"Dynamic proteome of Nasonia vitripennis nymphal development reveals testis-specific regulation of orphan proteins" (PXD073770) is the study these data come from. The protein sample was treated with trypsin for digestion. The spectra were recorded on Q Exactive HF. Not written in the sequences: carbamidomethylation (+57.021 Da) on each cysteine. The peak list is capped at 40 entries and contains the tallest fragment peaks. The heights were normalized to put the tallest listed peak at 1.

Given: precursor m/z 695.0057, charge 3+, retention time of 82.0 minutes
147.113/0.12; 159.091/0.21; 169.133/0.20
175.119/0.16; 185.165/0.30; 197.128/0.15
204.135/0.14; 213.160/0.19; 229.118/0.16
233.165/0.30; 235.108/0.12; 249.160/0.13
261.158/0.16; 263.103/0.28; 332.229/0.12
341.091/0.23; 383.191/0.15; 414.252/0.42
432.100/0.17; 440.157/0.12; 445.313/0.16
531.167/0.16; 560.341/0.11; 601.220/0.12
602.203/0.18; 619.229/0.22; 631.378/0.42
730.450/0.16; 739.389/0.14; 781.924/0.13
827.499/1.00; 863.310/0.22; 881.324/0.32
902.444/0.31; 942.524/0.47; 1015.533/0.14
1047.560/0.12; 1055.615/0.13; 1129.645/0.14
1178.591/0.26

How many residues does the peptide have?
Residue count: 18.

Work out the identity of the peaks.
147.113 → y1+
169.133 → internal-PV-CO
197.128 → internal-PV
204.135 → y2+
229.118 → internal-LD
233.165 → internal-FL-CO
235.108 → internal-FD-CO
261.158 → internal-FL
263.103 → internal-FD
332.229 → y3+
383.191 → internal-DPVA
414.252 → y8++
432.100 → b3-NH3+
445.313 → y4+
531.167 → b4-NH3+
560.341 → y5+
601.220 → b5-H2O+
602.203 → b5-NH3+
619.229 → b5+
631.378 → y6+
730.450 → y7+
827.499 → y8+
863.310 → b7-H2O+
881.324 → b7+
942.524 → y9+
1055.615 → y10+

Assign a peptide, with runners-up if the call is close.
{"QCCVAFDFLDPVADLKGK": "confident"}